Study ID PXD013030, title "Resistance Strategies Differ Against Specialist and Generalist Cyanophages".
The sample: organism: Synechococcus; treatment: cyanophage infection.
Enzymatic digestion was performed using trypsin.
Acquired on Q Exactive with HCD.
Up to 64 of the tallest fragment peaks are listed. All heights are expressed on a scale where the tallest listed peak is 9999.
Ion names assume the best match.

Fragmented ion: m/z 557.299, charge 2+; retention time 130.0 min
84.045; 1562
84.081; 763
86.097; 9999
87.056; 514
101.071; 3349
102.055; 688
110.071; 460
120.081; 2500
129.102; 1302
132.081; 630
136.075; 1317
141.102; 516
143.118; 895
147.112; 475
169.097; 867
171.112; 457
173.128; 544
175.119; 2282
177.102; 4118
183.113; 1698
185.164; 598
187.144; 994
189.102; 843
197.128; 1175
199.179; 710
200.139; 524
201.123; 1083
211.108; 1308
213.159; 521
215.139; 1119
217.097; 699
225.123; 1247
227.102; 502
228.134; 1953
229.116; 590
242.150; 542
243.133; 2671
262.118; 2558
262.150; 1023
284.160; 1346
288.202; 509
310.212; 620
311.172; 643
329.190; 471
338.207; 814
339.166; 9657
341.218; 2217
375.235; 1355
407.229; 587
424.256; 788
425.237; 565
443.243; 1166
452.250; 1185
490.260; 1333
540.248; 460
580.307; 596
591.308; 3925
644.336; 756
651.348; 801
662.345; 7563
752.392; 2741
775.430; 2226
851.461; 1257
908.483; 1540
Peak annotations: y1 +R 175.12; y2 +S 262.15; y3 +I 375.24; y4 +D 490.26; y5 +T 591.31; y6 +A 662.35; y7 +I 775.43; b2 +(-17.03)-QV 211.11; b3 +Q 339.17; b4 +I 452.25; y6-H2O 644.34; y8-H2O 2+ 443.24; a1 84.05; a2 183.11; a3 311.17; a4 424.26; internal-IS-CO 173.13; internal-VQ-CO 200.14; internal-IS 201.12; internal-VQ 228.13; internal-DI 229.12; internal-QI 242.15; internal-VQI 341.22; immonium L/I 86.10; immonium Q 101.07
Best hit: (-17.03)-QVQIATDISR
Reliability: 99%
PTMs: cyclisation to pyroglutamate on the N-terminus
Matched intensity: 59%
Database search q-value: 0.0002
Neutral mass: 1112.583 Da
Order not fixed by the main ion series: Q1-V2